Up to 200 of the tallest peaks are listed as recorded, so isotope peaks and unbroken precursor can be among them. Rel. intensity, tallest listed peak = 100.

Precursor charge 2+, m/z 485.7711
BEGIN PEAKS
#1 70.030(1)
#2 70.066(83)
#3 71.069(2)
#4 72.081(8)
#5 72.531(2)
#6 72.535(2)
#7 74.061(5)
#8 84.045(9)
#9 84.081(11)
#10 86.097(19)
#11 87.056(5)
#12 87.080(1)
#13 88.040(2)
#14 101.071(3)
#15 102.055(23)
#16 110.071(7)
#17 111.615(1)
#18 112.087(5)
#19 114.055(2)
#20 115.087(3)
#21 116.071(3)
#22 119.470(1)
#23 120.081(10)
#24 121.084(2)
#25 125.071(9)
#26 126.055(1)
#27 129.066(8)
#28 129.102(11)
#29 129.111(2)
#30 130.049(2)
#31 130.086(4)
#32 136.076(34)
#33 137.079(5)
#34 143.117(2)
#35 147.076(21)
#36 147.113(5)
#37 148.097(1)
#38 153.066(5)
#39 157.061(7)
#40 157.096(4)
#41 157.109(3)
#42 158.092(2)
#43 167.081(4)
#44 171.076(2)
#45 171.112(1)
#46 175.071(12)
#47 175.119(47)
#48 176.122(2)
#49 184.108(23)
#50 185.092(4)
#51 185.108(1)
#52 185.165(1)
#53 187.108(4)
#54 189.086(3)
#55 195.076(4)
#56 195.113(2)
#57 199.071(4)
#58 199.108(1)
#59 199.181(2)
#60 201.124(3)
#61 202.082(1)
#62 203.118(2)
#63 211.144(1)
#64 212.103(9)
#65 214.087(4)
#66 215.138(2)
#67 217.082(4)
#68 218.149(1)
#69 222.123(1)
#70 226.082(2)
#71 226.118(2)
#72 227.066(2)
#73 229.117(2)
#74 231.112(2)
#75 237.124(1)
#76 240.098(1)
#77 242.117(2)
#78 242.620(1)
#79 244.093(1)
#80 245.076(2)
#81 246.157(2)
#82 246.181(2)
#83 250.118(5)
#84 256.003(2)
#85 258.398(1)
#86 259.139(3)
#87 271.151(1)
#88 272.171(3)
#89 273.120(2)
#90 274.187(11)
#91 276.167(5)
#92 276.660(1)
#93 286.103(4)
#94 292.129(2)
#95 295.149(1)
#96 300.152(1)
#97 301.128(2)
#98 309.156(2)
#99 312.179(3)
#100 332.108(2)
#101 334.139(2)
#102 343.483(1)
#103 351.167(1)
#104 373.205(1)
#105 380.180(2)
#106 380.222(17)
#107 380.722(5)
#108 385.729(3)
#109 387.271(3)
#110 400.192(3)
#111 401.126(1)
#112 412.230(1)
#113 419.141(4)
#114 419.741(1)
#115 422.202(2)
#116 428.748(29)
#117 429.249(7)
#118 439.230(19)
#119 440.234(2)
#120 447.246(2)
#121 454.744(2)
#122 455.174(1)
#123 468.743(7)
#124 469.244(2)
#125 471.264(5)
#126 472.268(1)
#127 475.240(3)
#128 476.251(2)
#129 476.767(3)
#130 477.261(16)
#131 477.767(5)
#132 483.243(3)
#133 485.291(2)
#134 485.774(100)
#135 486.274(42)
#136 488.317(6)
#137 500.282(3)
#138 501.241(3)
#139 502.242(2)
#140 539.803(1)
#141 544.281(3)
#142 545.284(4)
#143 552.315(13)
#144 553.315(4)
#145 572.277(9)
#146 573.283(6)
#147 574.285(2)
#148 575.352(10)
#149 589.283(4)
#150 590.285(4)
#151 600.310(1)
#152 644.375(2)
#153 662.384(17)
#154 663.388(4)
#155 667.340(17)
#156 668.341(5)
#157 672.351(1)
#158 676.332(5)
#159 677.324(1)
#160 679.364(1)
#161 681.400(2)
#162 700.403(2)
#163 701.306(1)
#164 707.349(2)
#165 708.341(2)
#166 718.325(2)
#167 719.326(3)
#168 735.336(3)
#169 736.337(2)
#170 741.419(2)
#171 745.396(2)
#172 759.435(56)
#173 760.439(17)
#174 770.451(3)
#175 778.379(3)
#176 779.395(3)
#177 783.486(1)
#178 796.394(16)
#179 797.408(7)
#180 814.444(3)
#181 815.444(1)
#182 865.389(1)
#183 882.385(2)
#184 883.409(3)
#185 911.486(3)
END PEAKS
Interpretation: NPPSSTLVR, 0.99
PTMs: none | Precursor mass error: +3.4 ppm | Matched intensity: 44% | Bonds covered: 8 of 8 | Observed mass: 969.528 Da | Residues whose order the peaks leave open: none
Assigned peaks: y1 175.119; y2 274.187; y3 387.271; y4 488.317; y5 575.352; y6 662.384; y7 759.435; y7^2+ 380.222; y8^2+ 428.748; b2 212.103; b3 309.156; y1-H2O 157.109; y1-NH3 158.092; y6-H2O 644.375; y7-H2O 741.419; y8-H2O^2+ 419.741; b2-NH3 195.076; b3-NH3 292.129; b8-NH3 779.395; a1 87.056; a2 184.108; parent-H2O^2+ 476.767; parent-NH3^2+ 477.261; int. SS-CO 147.076; int. SS-H2O 157.061; int. PS-CO 157.096; int. PS-H2O 167.081; int. ST-H2O 171.076; int. SS 175.071; int. PS 185.092; int. ST 189.086; int. PP 195.113; int. TL 215.138; imm. P 70.066; imm. V 72.081; imm. T 74.061; imm. L/I 86.097; imm. R-NH3 112.087; imm. P iso1 71.069; y1 iso1 176.122; y7^2+ iso1 380.722; y8^2+ iso1 429.249; parent-NH3^2+ iso1 477.767; y6 iso1 663.388; y7 iso1 760.439
Probably co-isolated: RNETAYENYHR, charge 3, m/z 484.89; its peaks: b2 271.151; y2 312.179; b3 400.192; y3 475.240; b4 501.241; b5 572.277; y4 589.283; y5 718.325

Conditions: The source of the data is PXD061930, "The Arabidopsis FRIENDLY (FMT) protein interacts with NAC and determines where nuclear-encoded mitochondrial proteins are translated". The biological source of the sample is Arabidopsis thaliana. Sample conditions: material: seedlings; time: 8 days growth, 6 h biotin labelling; medium: liquid medium; extract: streptavidin-purified biotinylated proteins, on-bead trypsin digest. Protease used: trypsin. MS instrument: Q Exactive Plus.